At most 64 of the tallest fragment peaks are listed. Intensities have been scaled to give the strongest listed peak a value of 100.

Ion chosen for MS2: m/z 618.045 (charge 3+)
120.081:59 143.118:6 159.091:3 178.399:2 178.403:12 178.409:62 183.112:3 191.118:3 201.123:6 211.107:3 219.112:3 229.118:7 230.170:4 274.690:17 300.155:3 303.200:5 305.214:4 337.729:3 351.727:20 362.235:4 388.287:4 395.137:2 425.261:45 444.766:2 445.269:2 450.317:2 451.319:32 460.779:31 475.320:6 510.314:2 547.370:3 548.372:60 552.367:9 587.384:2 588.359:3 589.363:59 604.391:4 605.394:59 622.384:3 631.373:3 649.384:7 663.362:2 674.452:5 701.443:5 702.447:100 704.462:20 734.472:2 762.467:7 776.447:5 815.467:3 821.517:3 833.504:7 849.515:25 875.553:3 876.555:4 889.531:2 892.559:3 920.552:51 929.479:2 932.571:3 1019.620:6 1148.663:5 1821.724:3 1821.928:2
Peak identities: 451.319 y1 +K(tmtpro) | 548.372 y2 +P | 274.690 y2(2+) | 605.394 y3 +G | 303.200 y3(2+) | 704.462 y4 +V | 833.504 y5 +E | 932.571 y6 +V | 362.235 b1 +(tmtpro)-G | 475.320 b2 +L | 589.363 b3 +N | 702.447 b4 +I | 849.515 b5 +F | 920.552 b6 +A | 1019.620 b7 +V | 1148.663 b8 +E | 587.384 y3-H2O | 674.452 a4 | 821.517 a5 | 892.559 a6 | 191.118 internal-FA-CO | 201.123 internal-VE-CO | 211.107 internal-VE-H2O | 219.112 internal-FA | 229.118 internal-VE | 300.155 internal-AVE | 120.081 Imm-F | 305.214 tag ion
Sequences that fit:
  (tmtpro)-GLNIFAVEVGPK(tmtpro) (high, 99%)
PTMs: a TMTpro tag on the N-terminus and a TMTpro tag on K12 | Chemical formula: C74[13C]14H144N16[15N]4O22 | Matched intensity: 67% | Bond coverage: 11 of 11 | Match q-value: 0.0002 | Taxon: Homo sapiens
Probably co-isolated: (tmtpro)-GSDVIIMLVGNK(tmtpro)/3 at m/z 618.71, with 622.384 y3 | 663.362 b4 | 776.447 b5 | 889.531 b6

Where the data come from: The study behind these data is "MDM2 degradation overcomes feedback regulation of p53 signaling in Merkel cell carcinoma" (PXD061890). Source species: Homo sapiens. Proteins were digested with trypsin. Data were collected with HCD fragmentation on Orbitrap Fusion Lumos.